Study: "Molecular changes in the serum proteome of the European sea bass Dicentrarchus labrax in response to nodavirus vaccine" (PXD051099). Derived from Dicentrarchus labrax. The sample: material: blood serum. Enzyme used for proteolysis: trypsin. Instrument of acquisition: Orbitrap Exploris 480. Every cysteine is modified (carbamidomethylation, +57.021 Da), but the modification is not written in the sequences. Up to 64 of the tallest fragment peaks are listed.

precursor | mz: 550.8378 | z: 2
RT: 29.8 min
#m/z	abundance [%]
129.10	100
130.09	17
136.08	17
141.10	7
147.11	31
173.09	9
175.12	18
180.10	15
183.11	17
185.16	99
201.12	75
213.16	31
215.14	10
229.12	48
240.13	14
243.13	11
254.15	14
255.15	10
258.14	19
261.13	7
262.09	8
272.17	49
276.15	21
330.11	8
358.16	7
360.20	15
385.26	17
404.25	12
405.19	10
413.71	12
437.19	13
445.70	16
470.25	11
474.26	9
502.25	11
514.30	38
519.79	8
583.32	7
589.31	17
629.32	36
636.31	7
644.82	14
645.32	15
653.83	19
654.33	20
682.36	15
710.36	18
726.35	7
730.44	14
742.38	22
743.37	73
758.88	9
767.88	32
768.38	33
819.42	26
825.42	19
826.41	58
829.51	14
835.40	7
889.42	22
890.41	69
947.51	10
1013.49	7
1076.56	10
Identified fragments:
- y1-H2O, 129.10
- y1-NH3, 130.09
- y1, 147.11
- b2, 173.09
- b3-H2O, 254.15
- y6, 730.44
- y7, 829.51
Leading candidate: ATVVEVLKNK - 90%
Mods: none; Monoisotopic mass: 1099.6601 Da; Precursor mass error: +0.9 ppm; Explained intensity: 14%; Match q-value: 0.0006; Precursor neutral mass: 1099.661 Da; Order taken from the database: A1-T2, E5-N9
Probably mixed in: IDIETEKHMFKEK (3+), giving b2 229.12, y2 276.15, y3 404.25, y5 682.36, y6 819.42, y7 947.51, y8 1076.56